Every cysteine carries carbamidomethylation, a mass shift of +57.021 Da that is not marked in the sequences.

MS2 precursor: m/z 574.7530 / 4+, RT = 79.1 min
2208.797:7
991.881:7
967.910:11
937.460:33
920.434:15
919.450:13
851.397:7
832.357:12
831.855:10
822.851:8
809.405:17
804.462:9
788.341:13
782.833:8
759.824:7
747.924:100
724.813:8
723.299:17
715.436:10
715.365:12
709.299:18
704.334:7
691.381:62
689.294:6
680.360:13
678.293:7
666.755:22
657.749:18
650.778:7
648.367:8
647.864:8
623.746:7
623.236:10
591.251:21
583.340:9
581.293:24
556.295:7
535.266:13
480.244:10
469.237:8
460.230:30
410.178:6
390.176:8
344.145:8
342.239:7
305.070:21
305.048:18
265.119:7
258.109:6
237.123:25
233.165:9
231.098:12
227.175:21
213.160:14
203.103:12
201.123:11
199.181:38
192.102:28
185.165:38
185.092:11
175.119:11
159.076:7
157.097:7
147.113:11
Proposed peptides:
1. YTPSGQSGAAASESLFISNHAY with a calcium ion in place of two protons (+37.947 Da) (unlocalised): 0.40
Measured neutral mass: 2294.983 Da
Annotated peaks: 237.123 a2, 265.119 b2, 390.176 y3, 591.251 y5, 704.334 y6, 759.824 y14++, 788.341 y15++, 822.851 y16-H2O++, 831.855 y16++, 832.357 y16++ iso1, 851.397 y7, 967.910 y19++

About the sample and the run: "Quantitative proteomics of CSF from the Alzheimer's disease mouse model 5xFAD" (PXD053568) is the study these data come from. The sample analysed here came from Mus musculus. Experimental condition: material: cerebrospinal fluid. The proteins underwent trypsin digestion. Fragment spectra were generated by HCD and measured on Q Exactive HF.